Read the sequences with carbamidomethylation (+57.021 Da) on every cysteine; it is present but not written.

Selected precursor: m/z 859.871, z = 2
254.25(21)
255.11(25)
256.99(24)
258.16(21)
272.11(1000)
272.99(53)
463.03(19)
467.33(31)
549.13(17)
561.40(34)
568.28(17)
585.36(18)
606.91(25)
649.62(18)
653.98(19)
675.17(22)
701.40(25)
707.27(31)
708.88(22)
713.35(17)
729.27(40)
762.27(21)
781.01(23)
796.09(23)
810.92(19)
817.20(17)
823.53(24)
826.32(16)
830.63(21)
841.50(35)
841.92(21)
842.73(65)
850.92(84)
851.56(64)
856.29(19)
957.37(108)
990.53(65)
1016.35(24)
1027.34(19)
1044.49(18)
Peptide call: GTFDGNHEVSNSSDPR (prob. 99%)
Modifications: none; Molecular formula: C69H103N23O29; Explained intensity: 69%; Bond coverage: 6 of 15; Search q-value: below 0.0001; Source protein: Cordon-bleu protein-like 1 (Cobll1, Q3UMF0); Location: 695-710
Assigned peaks:
254.25(21) ?
255.11(25) y2-NH3+
256.99(24) ?
258.16(21) ?
272.11(1000) y2+
272.99(53) ?
463.03(19) ?
467.33(31) ?
549.13(17) ?
561.40(34) ?
568.28(17) ?
585.36(18) ?
606.91(25) ?
649.62(18) ?
653.98(19) ?
675.17(22) y6+
701.40(25) a7+
707.27(31) y13++
708.88(22) ?
713.35(17) ?
729.27(40) b7+
762.27(21) y7+
781.01(23) y14++
796.09(23) ?
810.92(19) ?
817.20(17) ?
823.53(24) ?
826.32(16) ?
830.63(21) ?
841.50(35) ?
841.92(21) ?
842.73(65) ?
850.92(84) p-H2O++
851.56(64) ?
856.29(19) ?
957.37(108) b9+
990.53(65) y9+
1016.35(24) a10+
1027.34(19) b10-NH3+
1044.49(18) b10+

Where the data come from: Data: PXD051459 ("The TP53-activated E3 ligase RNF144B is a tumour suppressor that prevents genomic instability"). The analysed material came from Mus musculus. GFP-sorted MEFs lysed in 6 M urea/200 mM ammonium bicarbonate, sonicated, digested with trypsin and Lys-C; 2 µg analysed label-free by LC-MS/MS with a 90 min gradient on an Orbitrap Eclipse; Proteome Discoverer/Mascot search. Sample conditions: material: oncogene-expressing (E1A, HRas G12V) mouse embryonic fibroblasts; genotype: Rnf144b knockdown (shRNA); medium: DMEM with 10% FBS. Enzyme: trypsin. These are HCD spectra acquired on Orbitrap Eclipse. The fragment scans are low resolution (about ±0.5 m/z).